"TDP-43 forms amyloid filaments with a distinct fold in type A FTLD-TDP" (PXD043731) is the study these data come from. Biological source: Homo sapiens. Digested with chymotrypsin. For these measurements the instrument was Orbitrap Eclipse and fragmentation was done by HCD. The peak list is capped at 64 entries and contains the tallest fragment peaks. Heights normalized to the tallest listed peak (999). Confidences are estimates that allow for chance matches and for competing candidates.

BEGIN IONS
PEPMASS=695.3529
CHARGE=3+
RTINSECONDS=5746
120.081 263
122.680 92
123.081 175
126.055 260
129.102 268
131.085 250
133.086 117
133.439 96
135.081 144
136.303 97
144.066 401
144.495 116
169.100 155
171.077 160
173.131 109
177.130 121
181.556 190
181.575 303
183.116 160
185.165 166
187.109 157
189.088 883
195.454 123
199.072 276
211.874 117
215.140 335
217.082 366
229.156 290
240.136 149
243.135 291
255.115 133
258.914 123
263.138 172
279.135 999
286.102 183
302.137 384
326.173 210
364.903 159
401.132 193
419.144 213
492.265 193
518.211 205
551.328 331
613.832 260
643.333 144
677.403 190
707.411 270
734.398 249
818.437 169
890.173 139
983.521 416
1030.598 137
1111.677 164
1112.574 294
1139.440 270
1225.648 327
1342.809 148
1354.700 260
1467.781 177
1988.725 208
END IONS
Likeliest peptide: DTSDVVLELEFEGVKEKF 0.99
Mods: none; Monoisotopic mass: 2083.0361 Da; Intensity explained: 41%; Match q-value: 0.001; From protein: V-type proton ATPase catalytic subunit A (ATP6V1A, P38606); Residues: 186-203; Precursor neutral mass: 2083.037 Da; Residues whose order the peaks leave open: D1-T2, S3-D4, F11-E12, G13-V14, K15-F18
Identified fragments:
* 120.081 = F immonium
* 189.088 = a2
* 199.072 = b2-H2O
* 217.082 = b2
* 286.102 = b3-H2O
* 302.137 = SDV internal
* 401.132 = b4-H2O
* 419.144 = b4
* 492.265 = y8(2+)
* 518.211 = b5
* 551.328 = y4
* 707.411 = y6
* 734.398 = y12(2+)
* 818.437 = y7-H2O
* 983.521 = y8
* 1112.574 = y9
* 1225.648 = y10
* 1354.700 = y11
* 1467.781 = y12